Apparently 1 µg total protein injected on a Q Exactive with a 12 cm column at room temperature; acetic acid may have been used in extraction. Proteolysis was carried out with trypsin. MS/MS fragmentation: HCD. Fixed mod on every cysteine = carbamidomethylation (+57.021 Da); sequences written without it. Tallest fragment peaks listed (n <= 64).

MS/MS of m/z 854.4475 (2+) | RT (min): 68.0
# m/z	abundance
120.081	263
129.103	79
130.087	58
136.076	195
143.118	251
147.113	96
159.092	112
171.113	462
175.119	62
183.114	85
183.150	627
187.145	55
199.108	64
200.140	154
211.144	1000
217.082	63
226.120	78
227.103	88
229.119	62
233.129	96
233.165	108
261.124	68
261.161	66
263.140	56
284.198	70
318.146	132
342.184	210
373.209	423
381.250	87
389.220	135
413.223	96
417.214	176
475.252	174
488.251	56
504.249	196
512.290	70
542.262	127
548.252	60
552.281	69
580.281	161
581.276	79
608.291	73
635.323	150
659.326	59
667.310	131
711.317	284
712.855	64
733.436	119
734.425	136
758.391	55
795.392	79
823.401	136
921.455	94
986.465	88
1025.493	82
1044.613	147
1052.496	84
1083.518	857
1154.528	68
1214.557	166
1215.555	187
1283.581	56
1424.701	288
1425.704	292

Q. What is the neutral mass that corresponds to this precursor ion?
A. First m/z − 1.00728, then × 2: 1706.880 Da.

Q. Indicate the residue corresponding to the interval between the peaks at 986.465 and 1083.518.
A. The peaks are 97.053 apart, matching proline (P) with residue mass 97.053.

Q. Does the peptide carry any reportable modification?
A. None to report.

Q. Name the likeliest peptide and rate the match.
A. {"AVIPLMPYGVYMPEK": "99%"}

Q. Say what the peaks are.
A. 147.113 = y1, 373.209 = y3, 504.249 = y4, 667.310 = y5, 823.401 = y7, 986.465 = y8, 1083.518 = y9, 542.262 = y9++, 1214.557 = y10, 1424.701 = y12, 712.855 = y12++, 171.113 = b2, 284.198 = b3, 381.250 = b4, 129.103 = y1-H2O, 130.087 = y1-NH3, 143.118 = a2, 318.146 = PYG internal, 342.184 = PLM internal, 417.214 = PYGV internal, 580.281 = PYGVY internal, 659.326 = PLMPYG internal, 711.317 = PYGVYM internal, 136.076 = immonium Y, 1215.555 = y10 M+1, 1425.704 = y12 M+1

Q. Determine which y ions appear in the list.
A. y1, y3, y4, y5, y7, y8, y9, y10 and y12.